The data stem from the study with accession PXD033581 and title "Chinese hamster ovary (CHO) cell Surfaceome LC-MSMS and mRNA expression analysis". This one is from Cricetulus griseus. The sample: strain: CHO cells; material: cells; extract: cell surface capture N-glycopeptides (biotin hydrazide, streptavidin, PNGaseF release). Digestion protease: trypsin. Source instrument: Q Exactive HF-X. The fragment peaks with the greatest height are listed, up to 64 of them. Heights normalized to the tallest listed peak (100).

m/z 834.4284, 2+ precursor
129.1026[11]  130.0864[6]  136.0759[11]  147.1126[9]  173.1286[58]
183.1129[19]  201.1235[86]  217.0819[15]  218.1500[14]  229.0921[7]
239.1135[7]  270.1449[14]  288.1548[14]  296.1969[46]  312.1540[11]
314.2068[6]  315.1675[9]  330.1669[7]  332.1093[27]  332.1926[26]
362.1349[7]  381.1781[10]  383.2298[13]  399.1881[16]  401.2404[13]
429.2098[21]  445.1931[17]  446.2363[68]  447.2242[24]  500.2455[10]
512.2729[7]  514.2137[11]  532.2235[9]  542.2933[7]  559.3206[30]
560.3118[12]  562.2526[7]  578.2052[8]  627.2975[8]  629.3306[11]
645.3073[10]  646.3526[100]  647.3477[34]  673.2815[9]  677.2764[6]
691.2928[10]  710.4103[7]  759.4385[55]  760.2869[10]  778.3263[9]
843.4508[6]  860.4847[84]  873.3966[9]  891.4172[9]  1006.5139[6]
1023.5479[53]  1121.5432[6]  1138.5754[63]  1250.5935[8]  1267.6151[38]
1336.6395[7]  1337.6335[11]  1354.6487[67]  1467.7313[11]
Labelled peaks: 147.1126 = y(1) +K, 218.1500 = y(2) +A, 332.1926 = y(3) +N, 446.2363 = y(4) +N, 559.3206 = y(5) +I, 646.3526 = y(6) +S, 759.4385 = y(7) +L, 860.4847 = y(8) +T, 1023.5479 = y(9) +Y, 512.2729 = y(9) 2+, 1138.5754 = y(10) +N(deam), 1267.6151 = y(11) +E, 1354.6487 = y(12) +S, 1467.7313 = y(13) +L, 201.1235 = b(2) +LS, 314.2068 = b(3) +L, 401.2404 = b(4) +S, 645.3073 = b(6) +EN(deam), 129.1026 = y(1)-H2O, 130.0864 = y(1)-NH3, 315.1675 = y(3)-NH3, 429.2098 = y(4)-NH3, 542.2933 = y(5)-NH3, 629.3306 = y(6)-NH3, 843.4508 = y(8)-NH3, 1006.5139 = y(9)-NH3, 1121.5432 = y(10)-NH3, 1250.5935 = y(11)-NH3, 1337.6335 = y(12)-NH3, 183.1129 = b(2)-H2O, 296.1969 = b(3)-H2O, 383.2298 = b(4)-H2O, 627.2975 = b(6)-H2O, 891.4172 = b(8)-H2O, 173.1286 = a(2), 217.0819 = internal-SE, 229.0921 = internal-NN, 270.1449 = internal-SLS-H2O, 288.1548 = internal-SLS, 312.1540 = internal-LSE-H2O, 330.1669 = internal-LSE, 332.1093 = internal-SEN(deam), 445.1931 = internal-LSEN(deam), 136.0759 = imm Y
Sequences that fit:
- LSLSEN(deam)YTLSINNAK (confidence 99%)
Elemental formula: C72H118N18O27
Precursor mass error: +0.5 ppm
Backbone bonds with an ion: 13 of 14
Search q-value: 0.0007
Neutral mass: 1666.842 Da
Residues whose order the peaks leave open: L1-S2